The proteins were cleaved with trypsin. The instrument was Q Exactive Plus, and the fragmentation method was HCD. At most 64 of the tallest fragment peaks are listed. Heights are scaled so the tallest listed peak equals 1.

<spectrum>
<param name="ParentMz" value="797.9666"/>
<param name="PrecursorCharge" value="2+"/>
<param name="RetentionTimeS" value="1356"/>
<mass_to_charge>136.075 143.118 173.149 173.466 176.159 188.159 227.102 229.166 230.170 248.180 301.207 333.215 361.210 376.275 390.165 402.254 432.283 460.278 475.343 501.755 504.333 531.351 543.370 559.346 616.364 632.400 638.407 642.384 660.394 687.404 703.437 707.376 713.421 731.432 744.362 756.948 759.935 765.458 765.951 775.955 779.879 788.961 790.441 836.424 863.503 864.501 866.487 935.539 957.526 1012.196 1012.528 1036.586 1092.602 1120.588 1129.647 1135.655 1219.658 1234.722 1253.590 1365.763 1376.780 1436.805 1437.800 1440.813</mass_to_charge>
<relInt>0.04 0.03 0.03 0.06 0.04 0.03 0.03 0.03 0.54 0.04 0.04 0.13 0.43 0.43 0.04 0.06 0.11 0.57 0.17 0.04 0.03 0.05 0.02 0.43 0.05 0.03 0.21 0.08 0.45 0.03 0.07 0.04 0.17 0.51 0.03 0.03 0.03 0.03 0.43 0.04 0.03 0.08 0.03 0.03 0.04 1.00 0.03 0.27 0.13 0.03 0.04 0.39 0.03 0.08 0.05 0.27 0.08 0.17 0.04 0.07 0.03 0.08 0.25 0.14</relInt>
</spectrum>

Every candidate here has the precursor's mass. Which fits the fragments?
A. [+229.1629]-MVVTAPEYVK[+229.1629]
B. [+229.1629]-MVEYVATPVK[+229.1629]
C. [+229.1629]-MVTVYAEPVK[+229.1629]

Best fit: A
In terms of matched b and y ions, the counts are 16 for A, 8 for B and 10 for C.

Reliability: 99%
Fragment annotation:
m/z 376.275: y1
m/z 475.343: y2
m/z 638.407: y3
m/z 864.501: y5
m/z 935.539: y6
m/z 1036.586: y7
m/z 1135.655: y8
m/z 1234.722: y9
m/z 361.210: b1
m/z 460.278: b2
m/z 559.346: b3
m/z 660.394: b4
m/z 731.432: b5
m/z 957.526: b7
m/z 1120.588: b8
m/z 1219.658: b9
m/z 642.384: b4-18
m/z 713.421: b5-18
m/z 333.215: a1
m/z 432.283: a2
m/z 531.351: a3
m/z 632.400: a4
m/z 703.437: a5
m/z 788.961: parent-18^2
m/z 227.102: int(PE)
m/z 390.165: int(PEY)
m/z 136.075: Imm-Y
m/z 230.170: intact tag